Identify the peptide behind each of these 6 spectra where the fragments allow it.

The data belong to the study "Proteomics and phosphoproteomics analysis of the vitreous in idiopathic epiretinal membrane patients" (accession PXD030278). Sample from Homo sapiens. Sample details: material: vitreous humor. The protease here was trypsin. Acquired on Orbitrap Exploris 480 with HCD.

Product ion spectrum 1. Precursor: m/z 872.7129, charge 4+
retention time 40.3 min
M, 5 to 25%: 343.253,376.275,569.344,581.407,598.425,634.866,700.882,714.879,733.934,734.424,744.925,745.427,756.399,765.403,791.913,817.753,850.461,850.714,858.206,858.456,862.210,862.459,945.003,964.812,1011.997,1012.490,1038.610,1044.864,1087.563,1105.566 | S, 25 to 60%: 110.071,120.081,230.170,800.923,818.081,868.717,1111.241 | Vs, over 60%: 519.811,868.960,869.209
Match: [TMT6plex]-LVRPEVDVMC[Carbamidomethyl]TAFHDNEETFLK[TMT6plex]K[TMT6plex] + a sodium ion in place of a proton (+21.982 Da) (site open) - tentative, 40%
Ions assigned:
110.071  Imm-H
120.081  Imm-F
230.170  tag ion
343.253  b1
376.275  y1
519.811  b7^2
569.344  b8^2
598.425  b3
634.866  b9^2
714.879  b10^2
744.925  y8^2
745.427  y8^2 M+1
756.399  b11-H2O^2
765.403  b11^2
791.913  b12-H2O^2
800.923  b12^2
862.459  y10-NH3^2
1038.610  b7

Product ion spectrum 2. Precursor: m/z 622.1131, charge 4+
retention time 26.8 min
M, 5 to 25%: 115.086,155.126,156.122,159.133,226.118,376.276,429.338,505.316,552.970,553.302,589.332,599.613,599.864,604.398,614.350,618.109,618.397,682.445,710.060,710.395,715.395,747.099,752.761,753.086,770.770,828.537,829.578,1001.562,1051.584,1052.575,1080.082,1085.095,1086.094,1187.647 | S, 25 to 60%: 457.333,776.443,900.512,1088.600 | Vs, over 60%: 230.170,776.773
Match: [TMT6plex]-LK[TMT6plex]EC[Carbamidomethyl]C[Carbamidomethyl]EK[TMT6plex]PLLEK[TMT6plex] with a sodium ion in place of a proton (+21.982 Da); the site is not settled - tentative, 40%
Ions assigned:
230.170  tag ion
376.276  y1
505.316  y2
553.302  b7^3
618.397  y3
828.537  y5

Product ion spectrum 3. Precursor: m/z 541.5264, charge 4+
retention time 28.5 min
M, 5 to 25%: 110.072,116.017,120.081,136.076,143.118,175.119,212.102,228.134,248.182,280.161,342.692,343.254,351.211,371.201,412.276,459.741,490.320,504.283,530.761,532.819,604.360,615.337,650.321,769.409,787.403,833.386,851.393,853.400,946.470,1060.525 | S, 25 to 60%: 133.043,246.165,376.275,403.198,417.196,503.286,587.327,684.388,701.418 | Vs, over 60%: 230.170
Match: [TMT6plex]-LC[Carbamidomethyl]M[Oxidation]GS[Dehydrated]GLNLC[Carbamidomethyl]EPNNK[TMT6plex] - fairly confident, 85%
Backbone bonds with an ion: 9 of 14
Ions assigned:
133.043  Imm-C(cam)
230.170  tag ion
343.254  b1
351.211  y4^2
376.275  y1
490.320  y2
503.286  b2
604.360  y3
650.321  b3
684.388  y4-NH3
701.418  y4
833.386  b6
946.470  b7

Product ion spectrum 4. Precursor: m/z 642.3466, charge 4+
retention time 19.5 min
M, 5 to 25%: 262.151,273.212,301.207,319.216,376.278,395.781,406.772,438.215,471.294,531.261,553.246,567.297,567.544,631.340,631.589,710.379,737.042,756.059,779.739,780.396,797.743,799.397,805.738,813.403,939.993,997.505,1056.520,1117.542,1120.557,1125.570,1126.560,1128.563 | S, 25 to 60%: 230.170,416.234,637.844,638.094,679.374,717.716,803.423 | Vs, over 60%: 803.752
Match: no confident match

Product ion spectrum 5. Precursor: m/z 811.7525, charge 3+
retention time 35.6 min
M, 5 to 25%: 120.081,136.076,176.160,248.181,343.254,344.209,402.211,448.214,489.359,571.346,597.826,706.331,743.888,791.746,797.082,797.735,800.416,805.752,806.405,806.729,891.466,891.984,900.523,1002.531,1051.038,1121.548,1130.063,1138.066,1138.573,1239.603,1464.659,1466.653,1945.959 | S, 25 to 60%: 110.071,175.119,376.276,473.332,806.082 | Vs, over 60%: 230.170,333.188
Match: not identified

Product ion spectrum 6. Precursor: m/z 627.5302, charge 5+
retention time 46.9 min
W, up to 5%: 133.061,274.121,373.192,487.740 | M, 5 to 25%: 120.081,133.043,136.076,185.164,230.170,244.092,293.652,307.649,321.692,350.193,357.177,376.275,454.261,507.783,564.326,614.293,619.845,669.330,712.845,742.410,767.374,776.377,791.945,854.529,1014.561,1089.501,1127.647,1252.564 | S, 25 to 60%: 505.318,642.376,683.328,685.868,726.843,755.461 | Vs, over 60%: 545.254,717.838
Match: [TMT6plex]-RMPC[Carbamidomethyl]AEDYLSVVLN[Deamidated]QLC[Carbamidomethyl]VLHEK[TMT6plex] - tentative, 55%; else [TMT6plex]-RMPC[Carbamidomethyl]AEDYLSVVLNQ[Deamidated]LC[Carbamidomethyl]VLHEK[TMT6plex] - tentative, 45%
Ions assigned (top candidate):
133.043  Imm-C(cam)
136.076  Imm-Y
230.170  tag ion
244.092  int(N[Deamidated]Q)
274.121  int(LC[Carbamidomethyl])
321.692  y3^2
357.177  int(LN[Deamidated]Q)
373.192  int(LC[Carbamidomethyl]V)
376.275  y1
487.740  b6^2
505.318  y2
507.783  y6^2
545.254  b7^2
564.326  y7^2
619.845  y8-NH3^2
642.376  y3
683.328  b9^2
685.868  y9^2
717.838  b10-H2O^2
726.843  b10^2
742.410  y10^2
755.461  y4
767.374  b11-H2O^2
776.377  b11^2
791.945  y11^2
854.529  y5
1014.561  y6
1089.501  b7
1127.647  y7
1252.564  b8